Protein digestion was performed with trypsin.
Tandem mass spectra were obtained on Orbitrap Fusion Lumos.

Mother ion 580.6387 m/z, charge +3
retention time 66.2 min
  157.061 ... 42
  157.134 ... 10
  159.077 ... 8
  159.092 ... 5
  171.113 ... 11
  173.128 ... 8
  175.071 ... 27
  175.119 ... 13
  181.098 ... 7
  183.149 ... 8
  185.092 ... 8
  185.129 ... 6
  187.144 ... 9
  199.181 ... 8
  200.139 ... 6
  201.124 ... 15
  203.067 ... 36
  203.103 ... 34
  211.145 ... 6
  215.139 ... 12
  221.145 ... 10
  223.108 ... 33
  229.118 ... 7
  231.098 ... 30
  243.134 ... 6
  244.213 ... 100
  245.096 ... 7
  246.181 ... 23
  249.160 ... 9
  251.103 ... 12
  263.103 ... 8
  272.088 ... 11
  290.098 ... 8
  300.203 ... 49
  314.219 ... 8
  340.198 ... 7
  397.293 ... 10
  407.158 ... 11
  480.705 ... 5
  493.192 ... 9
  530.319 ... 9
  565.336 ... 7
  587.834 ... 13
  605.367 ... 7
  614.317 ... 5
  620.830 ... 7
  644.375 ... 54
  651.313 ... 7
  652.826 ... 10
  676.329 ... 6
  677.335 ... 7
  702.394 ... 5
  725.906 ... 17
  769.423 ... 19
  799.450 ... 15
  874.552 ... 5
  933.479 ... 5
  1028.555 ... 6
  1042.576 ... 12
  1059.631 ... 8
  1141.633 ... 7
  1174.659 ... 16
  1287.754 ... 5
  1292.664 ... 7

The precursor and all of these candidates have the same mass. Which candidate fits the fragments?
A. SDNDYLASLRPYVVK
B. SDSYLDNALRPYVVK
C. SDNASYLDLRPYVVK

SDSYLDNALRPYVVK, choice B. Matched fragment ions of the b and y series: 6 for A, 14 for B and 6 for C.

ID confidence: 99%
Peaks accounted for:
y2	246.181
y3²⁺	173.128
y5	605.367
y7	874.552
y9	1059.631
y9²⁺	530.319
y10	1174.659
y10²⁺	587.834
y11	1287.754
y11²⁺	644.375
y12²⁺	725.906
y13²⁺	769.423
b2	203.067
b3	290.098
b3-H2O	272.088
a2	175.071